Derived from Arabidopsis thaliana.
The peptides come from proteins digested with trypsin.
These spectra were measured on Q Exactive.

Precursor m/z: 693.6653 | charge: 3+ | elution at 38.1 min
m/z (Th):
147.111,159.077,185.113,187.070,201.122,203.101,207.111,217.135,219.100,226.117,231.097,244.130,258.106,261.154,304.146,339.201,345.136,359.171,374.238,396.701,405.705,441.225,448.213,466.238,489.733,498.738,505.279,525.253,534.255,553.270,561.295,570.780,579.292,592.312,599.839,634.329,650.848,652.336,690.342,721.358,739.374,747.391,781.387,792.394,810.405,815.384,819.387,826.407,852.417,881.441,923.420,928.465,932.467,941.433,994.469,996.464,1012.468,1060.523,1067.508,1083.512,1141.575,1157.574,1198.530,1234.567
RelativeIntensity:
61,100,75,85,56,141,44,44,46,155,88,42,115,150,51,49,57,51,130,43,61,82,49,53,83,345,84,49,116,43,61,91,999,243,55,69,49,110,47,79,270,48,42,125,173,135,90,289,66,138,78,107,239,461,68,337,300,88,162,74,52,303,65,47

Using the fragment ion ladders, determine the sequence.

The precursor appears at m/z 693.6653 with charge 3+; its neutral mass is 2077.974 Da.

y-ion series, C-terminus onward, starting at 19.018 (water plus a proton):
y1 147.111: +128.093 = K
y2 261.154: +114.043 = N
y3 374.238: +113.084 = L/I
y4 505.279: +131.041 = M
y5 592.312: +87.033 = S
y7 826.407: +234.095 = tentatively A + Y, or F + S, or H + P, order unknown
y8 941.433: +115.026 = D
y9 1012.468: +71.035 = A
y10 1083.512: +71.044 = A
y11 1198.530: +115.018 = D
From the final y ion to the whole peptide (MH+): 880.45 = an unresolved gap

b ions, from the N-terminus, starting at a proton (1.007):
b? 466.238: +465.231 = an unresolved gap
b? 553.270: +87.032 = S
b? 652.336: +99.066 = V
b? 739.374: +87.038 = S
b? 810.405: +71.031 = A
b? 881.441: +71.036 = A
b? 996.464: +115.023 = D
b? 1067.508: +71.044 = A

That gives (465.231 Da)SVSAADAAD(234.095 Da)SMLNK; these steps do not settle the rest. L = Leu or Ile.

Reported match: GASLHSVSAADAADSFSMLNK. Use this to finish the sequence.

465.231: GASLH, 465.234 by calculation
234.095: SF, 234.100 by calculation
Peptide mass: 2077.974 Da (calculated).

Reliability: 99%
Fragment matches: 147.111: y1 | 187.070: int AD | 201.122: int SL | 244.130: y2-NH3 | 258.106: int AAD | 261.154: y2 | 345.136: int SAAD | 374.238: y3 | 396.701: b9-H2O 2+ | 405.705: b9 2+ | 441.225: b10 2+ | 466.238: b5 | 489.733: b11-H2O 2+ | 498.738: b11 2+ | 505.279: y4 | 525.253: b12-H2O 2+ | 534.255: b12 2+ | 553.270: b6 | 592.312: y5 | 634.329: b7-H2O | 652.336: b7 | 721.358: b8-H2O | 739.374: b8 | 792.394: b9-H2O | 810.405: b9 | 826.407: y7 | 881.441: b10 | 923.420: y8-H2O | 941.433: y8 | 994.469: y9-H2O | 996.464: b11 | 1012.468: y9 | 1067.508: b12 | 1083.512: y10 | 1198.530: y11
Another precursor seems to contribute: IMNVLGEPIDER, 2+, precursor 693.36. Ions: 359.171: b3 | 815.384: y7 | 928.465: y8 | 1141.575: y10